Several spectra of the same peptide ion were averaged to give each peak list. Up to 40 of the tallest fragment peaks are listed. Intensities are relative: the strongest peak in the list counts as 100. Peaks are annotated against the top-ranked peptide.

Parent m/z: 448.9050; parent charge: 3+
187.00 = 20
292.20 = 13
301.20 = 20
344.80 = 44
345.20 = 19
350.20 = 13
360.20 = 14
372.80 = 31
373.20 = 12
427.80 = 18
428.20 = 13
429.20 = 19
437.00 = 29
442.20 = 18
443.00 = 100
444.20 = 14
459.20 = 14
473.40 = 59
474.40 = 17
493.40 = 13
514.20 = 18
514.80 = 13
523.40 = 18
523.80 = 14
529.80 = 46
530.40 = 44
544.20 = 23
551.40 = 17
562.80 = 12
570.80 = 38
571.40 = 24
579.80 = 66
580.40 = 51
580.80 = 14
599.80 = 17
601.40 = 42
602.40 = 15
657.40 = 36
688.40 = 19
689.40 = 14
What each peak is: y3 at 360.20 | y4 at 473.40 | y5 at 601.40 | y5^2 at 301.20 | y6 at 688.40 | y6^2 at 344.80 | y9^2 at 523.40 | y10^2 at 579.80 | b2 at 187.00 | b4 at 429.20 | b5 at 544.20 | b6 at 657.40 | b7^2 at 372.80 | b8^2 at 437.00 | b9^2 at 493.40 | b11^2 at 599.80 | b8-18^2 at 427.80 | p-18^3 at 443.00 | y4 M+1 at 474.40 | y5 M+1 at 602.40
Hits: {"GEIEDLSQLNVK": "99%"}
PTMs: none | Molecular formula: C57H97N15O22 | Theoretical neutral mass: 1343.6933 Da | Intensity explained: 60% | Bonds covered: 9 of 11

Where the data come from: Sample source (organism): Danio rerio. Fragmentation was done with CID. Fragment masses are of low resolution, good to about 0.5 m/z.